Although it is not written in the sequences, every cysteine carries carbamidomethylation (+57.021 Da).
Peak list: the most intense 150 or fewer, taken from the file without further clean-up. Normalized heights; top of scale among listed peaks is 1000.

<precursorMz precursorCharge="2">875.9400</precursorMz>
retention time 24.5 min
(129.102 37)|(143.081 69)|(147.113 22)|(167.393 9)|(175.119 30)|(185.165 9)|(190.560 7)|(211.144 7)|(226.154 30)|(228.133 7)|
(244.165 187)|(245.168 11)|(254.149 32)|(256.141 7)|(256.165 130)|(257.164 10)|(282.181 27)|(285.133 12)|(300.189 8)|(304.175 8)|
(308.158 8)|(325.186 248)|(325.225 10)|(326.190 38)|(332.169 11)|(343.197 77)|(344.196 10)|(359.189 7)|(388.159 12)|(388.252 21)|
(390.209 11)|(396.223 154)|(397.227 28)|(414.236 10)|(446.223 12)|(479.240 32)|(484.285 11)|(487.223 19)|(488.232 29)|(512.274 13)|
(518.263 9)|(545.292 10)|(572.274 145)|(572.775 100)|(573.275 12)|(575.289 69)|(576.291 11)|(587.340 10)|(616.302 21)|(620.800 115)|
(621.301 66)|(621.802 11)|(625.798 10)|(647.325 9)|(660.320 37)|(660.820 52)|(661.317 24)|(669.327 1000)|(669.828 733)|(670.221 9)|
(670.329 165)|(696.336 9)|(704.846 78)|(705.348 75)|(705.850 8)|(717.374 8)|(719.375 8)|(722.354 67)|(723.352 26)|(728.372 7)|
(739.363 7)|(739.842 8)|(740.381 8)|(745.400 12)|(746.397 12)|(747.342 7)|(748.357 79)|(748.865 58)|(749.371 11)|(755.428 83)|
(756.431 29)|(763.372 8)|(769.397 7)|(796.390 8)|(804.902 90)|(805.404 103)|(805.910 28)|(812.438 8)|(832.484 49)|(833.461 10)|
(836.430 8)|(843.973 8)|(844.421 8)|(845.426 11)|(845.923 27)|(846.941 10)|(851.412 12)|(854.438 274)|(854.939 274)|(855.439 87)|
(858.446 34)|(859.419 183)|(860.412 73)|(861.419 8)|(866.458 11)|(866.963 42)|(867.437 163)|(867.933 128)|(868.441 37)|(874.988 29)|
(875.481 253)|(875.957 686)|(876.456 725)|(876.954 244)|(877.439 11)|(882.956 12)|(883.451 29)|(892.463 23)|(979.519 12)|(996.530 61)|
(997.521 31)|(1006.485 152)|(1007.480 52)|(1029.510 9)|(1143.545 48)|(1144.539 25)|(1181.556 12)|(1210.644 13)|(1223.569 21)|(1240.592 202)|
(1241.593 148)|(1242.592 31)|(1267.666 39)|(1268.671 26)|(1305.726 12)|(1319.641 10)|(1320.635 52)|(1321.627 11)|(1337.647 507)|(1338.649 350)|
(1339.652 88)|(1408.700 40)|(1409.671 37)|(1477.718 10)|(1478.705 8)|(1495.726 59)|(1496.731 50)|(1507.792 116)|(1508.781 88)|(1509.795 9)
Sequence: (carb)-VLSAPPHFHFGQTNR
Estimated confidence: 99%
Modified residues: carbamylation on the N-terminus
Formula: C79H115N25O21
Monoisotopic mass: 1749.8699 Da
Matched intensity: 60%
Source protein: Elongation factor 1-gamma (EEF1G, P26641)
Protein positions: 31-45
Order not shown by the fragments: T13-N14
Explained peaks:
* 175.119 = y1
* 390.209 = y3
* 518.263 = y4
* 575.289 = y5
* 722.354 = y6
* 859.419 = y7
* 1006.485 = y8
* 1143.545 = y9
* 572.274 = y9++
* 1240.592 = y10
* 620.800 = y10++
* 1337.647 = y11
* 669.327 = y11++
* 704.846 = y12++
* 1495.726 = y13
* 748.357 = y13++
* 804.902 = y14++
* 143.081 = b1
* 256.165 = b2
* 343.197 = b3
* 414.236 = b4
* 745.400 = b7
* 892.463 = b8
* 1223.569 = y10-NH3
* 1319.641 = y11-H2O
* 1320.635 = y11-NH3
* 660.320 = y11-H2O++
* 660.820 = y11-NH3++
* 696.336 = y12-NH3++
* 1477.718 = y13-H2O
* 739.363 = y13-H2O++
* 739.842 = y13-NH3++
* 796.390 = y14-NH3++
* 325.186 = b3-H2O
* 396.223 = b4-H2O
* 867.437 = precursor-NH3++
* 285.133 = int. HF
* 332.169 = int. PPH
* 479.240 = int. PPHF
* 616.302 = int. PPHFH
* 326.190 = b3-H2O isotope
* 397.227 = b4-H2O isotope
* 572.775 = y9++ isotope
* 573.275 = y9++ 2nd isotope
* 576.291 = y5 isotope
* 621.301 = y10++ isotope
* 621.802 = y10++ 2nd isotope
* 661.317 = y11-NH3++ isotope
* 669.828 = y11++ isotope
* 670.329 = y11++ 2nd isotope
* 705.348 = y12++ isotope
* 705.850 = y12++ 2nd isotope
* 723.352 = y6 isotope
* 746.397 = b7 isotope
* 748.865 = y13++ isotope
* 749.371 = y13++ 2nd isotope
* 805.404 = y14++ isotope
* 805.910 = y14++ 2nd isotope
* 867.933 = precursor-NH3++ isotope
* 868.441 = precursor-NH3++ 2nd isotope
* 1144.539 = y9 isotope
* 1241.593 = y10 isotope
* 1242.592 = y10 2nd isotope
* 1321.627 = y11-NH3 isotope
* 1338.649 = y11 isotope
* 1339.652 = y11 2nd isotope
* 1496.731 = y13 isotope

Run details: Species sampled: Homo sapiens. The sample: run type: fraction series; strain: HEK293; material: cells; fraction: 18. Proteins were subjected to digestion with trypsin. Tandem mass spectra were obtained by HCD.